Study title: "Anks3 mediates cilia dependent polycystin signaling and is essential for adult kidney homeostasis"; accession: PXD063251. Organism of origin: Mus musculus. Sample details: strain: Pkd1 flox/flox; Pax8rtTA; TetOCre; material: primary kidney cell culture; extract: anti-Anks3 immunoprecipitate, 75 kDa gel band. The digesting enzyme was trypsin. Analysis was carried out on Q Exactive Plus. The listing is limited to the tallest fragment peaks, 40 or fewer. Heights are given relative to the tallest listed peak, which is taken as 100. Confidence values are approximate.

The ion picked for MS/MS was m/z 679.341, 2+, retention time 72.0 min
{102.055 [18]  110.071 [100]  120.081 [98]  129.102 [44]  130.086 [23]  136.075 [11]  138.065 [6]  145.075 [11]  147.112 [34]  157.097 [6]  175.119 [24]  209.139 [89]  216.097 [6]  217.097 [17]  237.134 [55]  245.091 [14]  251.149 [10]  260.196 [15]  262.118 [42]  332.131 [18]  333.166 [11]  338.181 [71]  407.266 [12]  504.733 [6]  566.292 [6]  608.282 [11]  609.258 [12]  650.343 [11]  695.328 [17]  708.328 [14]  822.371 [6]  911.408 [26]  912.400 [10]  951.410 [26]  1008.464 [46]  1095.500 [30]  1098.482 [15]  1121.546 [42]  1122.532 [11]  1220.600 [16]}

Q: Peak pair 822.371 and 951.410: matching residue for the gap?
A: For a gap of 129.039, the match is glutamate (E), with residue mass 129.043.

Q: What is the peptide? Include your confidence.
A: HVNEEVNEFLK (prob. 0.99)

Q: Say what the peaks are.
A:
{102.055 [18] [E immonium]  110.071 [100] [H immonium]  120.081 [98] [F immonium]  129.102 [44] [y1-H2O]  130.086 [23] [y1-NH3]  136.075 [11] [n/a]  138.065 [6] [n/a]  145.075 [11] [n/a]  147.112 [34] [y1]  157.097 [6] [n/a]  175.119 [24] [n/a]  209.139 [89] [a2]  216.097 [6] [n/a]  217.097 [17] [n/a]  237.134 [55] [b2]  245.091 [14] [n/a]  251.149 [10] [n/a]  260.196 [15] [y2]  262.118 [42] [n/a]  332.131 [18] [n/a]  333.166 [11] [b3-H2O]  338.181 [71] [n/a]  407.266 [12] [y3]  504.733 [6] [n/a]  566.292 [6] [n/a]  608.282 [11] [n/a]  609.258 [12] [b5]  650.343 [11] [y5]  695.328 [17] [n/a]  708.328 [14] [b6]  822.371 [6] [b7]  911.408 [26] [n/a]  912.400 [10] [n/a]  951.410 [26] [b8]  1008.464 [46] [n/a]  1095.500 [30] [n/a]  1098.482 [15] [b9]  1121.546 [42] [y9]  1122.532 [11] [n/a]  1220.600 [16] [y10]}

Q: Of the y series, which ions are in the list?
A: y1, y2, y3, y5, y9 and y10.

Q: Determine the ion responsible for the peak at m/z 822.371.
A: The peak at m/z 822.371 is assigned to b7, which represents the first 7 residues (HVNEEVN), charge 1+.

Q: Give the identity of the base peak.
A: Identity of m/z 110.071: H immonium - the immonium ion of histidine.

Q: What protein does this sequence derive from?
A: Little elongation complex subunit 2 (Ice2, Q3UZ18), residues 137 to 147.